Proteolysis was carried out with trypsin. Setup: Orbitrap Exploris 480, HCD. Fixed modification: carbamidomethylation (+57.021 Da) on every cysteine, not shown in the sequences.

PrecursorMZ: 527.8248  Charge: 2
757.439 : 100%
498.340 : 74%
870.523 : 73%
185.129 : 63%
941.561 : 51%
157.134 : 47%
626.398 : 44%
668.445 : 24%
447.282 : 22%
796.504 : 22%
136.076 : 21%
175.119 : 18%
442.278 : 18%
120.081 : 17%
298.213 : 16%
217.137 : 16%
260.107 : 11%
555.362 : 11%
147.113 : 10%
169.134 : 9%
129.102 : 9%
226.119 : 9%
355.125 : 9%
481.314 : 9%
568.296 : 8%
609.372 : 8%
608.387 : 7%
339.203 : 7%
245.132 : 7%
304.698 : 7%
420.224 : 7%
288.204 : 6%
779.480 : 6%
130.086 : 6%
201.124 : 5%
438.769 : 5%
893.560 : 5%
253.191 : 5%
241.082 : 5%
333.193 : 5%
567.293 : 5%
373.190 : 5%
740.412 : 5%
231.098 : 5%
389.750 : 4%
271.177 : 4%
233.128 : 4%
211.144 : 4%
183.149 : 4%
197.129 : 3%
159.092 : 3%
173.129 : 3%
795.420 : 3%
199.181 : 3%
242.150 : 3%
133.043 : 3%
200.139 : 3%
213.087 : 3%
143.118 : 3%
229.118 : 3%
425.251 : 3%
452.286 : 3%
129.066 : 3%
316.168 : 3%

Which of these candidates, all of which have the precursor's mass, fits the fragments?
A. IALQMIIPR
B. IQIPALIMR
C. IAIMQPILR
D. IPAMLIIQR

Best fit: C
In terms of matched b and y ions, the counts are 7 for A, 4 for B, 9 for C and 3 for D.

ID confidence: 99%
Explained peaks:
157.134,a2
175.119,y1
183.149,int PI-CO
185.129,b2
211.144,int PI
217.137,int IM-CO
226.119,int QP
245.132,int IM
260.107,int MQ
271.177,y2-NH3
288.204,y2
298.213,b3
316.168,int AIM
339.203,int QPI
373.190,int IMQ
452.286,int QPIL
481.314,y4-NH3
498.340,y4
609.372,y5-NH3
626.398,y5
740.412,y6-NH3
757.439,y6
870.523,y7
941.561,y8